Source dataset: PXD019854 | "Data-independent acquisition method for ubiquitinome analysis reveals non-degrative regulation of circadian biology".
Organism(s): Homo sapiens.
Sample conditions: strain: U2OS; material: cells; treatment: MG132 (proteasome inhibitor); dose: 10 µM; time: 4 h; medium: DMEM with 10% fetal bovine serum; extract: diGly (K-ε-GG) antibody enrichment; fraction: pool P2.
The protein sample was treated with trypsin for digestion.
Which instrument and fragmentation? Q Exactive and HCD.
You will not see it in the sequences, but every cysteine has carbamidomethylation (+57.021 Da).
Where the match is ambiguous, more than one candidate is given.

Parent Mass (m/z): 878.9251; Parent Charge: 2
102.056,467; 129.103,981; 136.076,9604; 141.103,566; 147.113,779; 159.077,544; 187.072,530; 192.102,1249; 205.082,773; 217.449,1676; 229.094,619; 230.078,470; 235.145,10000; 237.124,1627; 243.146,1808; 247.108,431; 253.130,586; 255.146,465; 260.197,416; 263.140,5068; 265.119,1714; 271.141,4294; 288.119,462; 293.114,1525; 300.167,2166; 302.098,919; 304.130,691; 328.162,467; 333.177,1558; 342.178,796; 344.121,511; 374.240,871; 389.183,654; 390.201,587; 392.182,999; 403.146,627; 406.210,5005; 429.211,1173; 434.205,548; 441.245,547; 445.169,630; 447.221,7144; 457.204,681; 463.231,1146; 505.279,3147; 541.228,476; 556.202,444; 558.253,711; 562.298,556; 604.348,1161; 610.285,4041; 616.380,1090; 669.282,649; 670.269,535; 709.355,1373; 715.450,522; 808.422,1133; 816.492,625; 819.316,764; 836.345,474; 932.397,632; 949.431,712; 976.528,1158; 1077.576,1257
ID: VYETDNNIVVYK(gg)GE (confidence 99%)
Modifications: a diglycine remnant of ubiquitin on K12
Chemical formula: C77H117N19O28
Monoisotopic mass: 1755.8315 Da
Mass error: +2.3 ppm
Bond coverage: 8 of 13
Protein: 6-pyruvoyl tetrahydrobiopterin synthase (PTS, Q03393)
Protein positions: 132-145
Species: Homo sapiens
Neutral mass: 1755.836 Da
Residues whose order the peaks leave open: V1-Y2, T4-N7, G13-E14
Peak assignments:
102.056 → immonium E
136.076 → immonium Y
187.072 → y2-H2O
205.082 → y2
229.094 → internal NN
230.078 → internal DN
235.145 → a2
263.140 → b2
265.119 → internal YE-CO
293.114 → internal YE
300.167 → internal K(gg)G
342.178 → internal NNI
344.121 → internal DNN
392.182 → b3
406.210 → internal YK(gg)
429.211 → y3-H2O
441.245 → internal NNIV
445.169 → internal TDNN
447.221 → y3
457.204 → internal DNNI
463.231 → internal YK(gg)G
505.279 → internal VYK(gg)
562.298 → internal VYK(gg)G
604.348 → internal VVYK(gg)
610.285 → y4
709.355 → y5
808.422 → y6
819.316 → b7-NH3
836.345 → b7
932.397 → b8-NH3
949.431 → b8